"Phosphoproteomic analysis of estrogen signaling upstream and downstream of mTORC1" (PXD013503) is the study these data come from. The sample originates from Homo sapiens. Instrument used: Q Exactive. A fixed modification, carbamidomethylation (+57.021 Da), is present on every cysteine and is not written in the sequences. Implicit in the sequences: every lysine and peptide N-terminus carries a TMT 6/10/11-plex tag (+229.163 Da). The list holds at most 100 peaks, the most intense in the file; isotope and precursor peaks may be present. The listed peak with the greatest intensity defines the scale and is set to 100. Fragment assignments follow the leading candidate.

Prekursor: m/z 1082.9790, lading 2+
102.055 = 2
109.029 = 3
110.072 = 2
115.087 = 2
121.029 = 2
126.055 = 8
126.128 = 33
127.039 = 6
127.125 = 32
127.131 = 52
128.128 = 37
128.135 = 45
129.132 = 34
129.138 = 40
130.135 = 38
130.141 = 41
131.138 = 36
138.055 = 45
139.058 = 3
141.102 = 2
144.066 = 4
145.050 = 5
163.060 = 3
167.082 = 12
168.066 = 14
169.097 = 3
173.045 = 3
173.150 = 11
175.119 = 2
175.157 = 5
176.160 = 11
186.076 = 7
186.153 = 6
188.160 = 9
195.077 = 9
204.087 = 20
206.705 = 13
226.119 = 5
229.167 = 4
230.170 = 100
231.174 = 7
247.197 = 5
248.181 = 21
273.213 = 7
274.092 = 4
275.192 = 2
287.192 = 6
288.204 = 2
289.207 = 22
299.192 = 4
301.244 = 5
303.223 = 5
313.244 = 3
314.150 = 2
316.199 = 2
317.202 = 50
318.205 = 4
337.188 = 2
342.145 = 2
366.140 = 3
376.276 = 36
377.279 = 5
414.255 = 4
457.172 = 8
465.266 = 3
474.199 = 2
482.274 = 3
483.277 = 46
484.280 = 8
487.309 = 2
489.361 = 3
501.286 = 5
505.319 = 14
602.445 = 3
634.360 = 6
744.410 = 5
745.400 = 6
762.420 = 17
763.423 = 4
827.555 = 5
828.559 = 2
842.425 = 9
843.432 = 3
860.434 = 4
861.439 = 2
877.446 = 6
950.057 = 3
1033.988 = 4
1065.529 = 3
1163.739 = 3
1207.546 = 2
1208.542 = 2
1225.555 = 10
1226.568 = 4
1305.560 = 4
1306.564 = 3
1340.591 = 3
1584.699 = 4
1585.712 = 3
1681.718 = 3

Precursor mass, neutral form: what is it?
M = (m/z − 1.00728) × 2 = 2163.943 Da.

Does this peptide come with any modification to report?
Yes. The peptide carries the following: phosphorylation on S3.

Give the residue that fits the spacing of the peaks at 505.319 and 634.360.
Here the gap is 129.041, a match for glutamate (E) with its residue mass of 129.043.

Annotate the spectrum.
102.06 Imm-E, 126.13 reporter ion, 127.13 reporter ion, 127.13 reporter ion, 128.13 reporter ion, 128.14 reporter ion, 129.13 reporter ion, 129.14 reporter ion, 130.14 reporter ion, 130.14 reporter ion, 131.14 reporter ion, 230.17 whole tag, 231.17 whole tag isotope, 289.21 a1, 317.20 b1, 318.21 b1 isotope, 376.28 y1, 377.28 y1 isotope, 414.26 b2, 483.28 b3-H3PO4, 484.28 b3-H3PO4 isotope, 487.31 y2-H2O, 505.32 y2, 634.36 y3, 744.41 y4-H2O, 745.40 y4-NH3, 762.42 y4, 763.42 y4 isotope, 842.43 b6-H3PO4, 843.43 b6-H3PO4 isotope, 877.45 y5, 1033.99 precursor-H3PO4++, 1065.53 y7, 1207.55 y8-H2O, 1208.54 y8-H2O isotope, 1225.56 y8, 1226.57 y8 isotope, 1305.56 b10-H3PO4, 1306.56 b10-H3PO4 isotope, 1340.59 y9, 1584.70 y11, 1585.71 y11 isotope

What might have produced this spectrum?
SPS[+79.9663]PFDCSTDQEEK [almost certain, 99%]

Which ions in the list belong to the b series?
b1 and b2.

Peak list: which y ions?
y1, y2, y3, y4, y5, y7, y8, y9 and y11.

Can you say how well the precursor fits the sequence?
Theoretical m/z 1082.9791; mass error -0.1 ppm.